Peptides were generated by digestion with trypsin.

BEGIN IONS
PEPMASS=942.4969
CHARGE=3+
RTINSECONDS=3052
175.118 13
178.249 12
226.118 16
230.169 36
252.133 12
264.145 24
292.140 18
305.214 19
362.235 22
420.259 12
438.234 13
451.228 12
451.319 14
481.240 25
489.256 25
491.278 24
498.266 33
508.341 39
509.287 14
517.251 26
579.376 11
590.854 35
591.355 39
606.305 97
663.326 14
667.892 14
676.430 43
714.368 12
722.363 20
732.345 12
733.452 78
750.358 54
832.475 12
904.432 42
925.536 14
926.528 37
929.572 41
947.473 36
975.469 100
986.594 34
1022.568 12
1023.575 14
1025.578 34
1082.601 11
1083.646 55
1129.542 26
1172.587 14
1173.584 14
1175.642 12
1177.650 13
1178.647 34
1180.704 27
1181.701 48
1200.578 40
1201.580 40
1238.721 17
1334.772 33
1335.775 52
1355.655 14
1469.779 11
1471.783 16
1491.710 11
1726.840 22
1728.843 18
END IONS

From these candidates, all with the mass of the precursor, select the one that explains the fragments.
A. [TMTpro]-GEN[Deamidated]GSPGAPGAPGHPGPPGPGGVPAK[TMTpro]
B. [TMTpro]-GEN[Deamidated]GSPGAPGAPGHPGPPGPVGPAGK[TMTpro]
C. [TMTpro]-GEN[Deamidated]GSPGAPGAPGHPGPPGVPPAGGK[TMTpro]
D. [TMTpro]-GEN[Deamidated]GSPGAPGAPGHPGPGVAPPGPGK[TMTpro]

Answer: B
Matches (b and y ions) = 18 for A, 22 for B, 20 for C and 17 for D.

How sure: 0.99
Marked peaks:
  226.118 int. PGA
  252.133 int. PGP
  292.140 int. PGH
  305.214 whole tag
  362.235 b1
  451.228 int. PGAPGA
  451.319 y1
  491.278 b2
  508.341 y2
  517.251 int. PGAPGH
  579.376 y3
  590.854 y10^2
  591.355 y10^2 isotope
  606.305 b3
  663.326 b4
  667.892 y12^2
  676.430 y4
  722.363 a5
  732.345 b5-H2O
  733.452 y5
  750.358 b5
  904.432 b7
  929.572 y7
  947.473 a8
  975.469 b8
  986.594 y8
  1083.646 y9
  1129.542 b10
  1172.587 a11
  1173.584 a11 isotope
  1180.704 y10
  1200.578 b11
  1201.580 b11 isotope
  1334.772 y12
  1335.775 y12 isotope
  1491.710 b14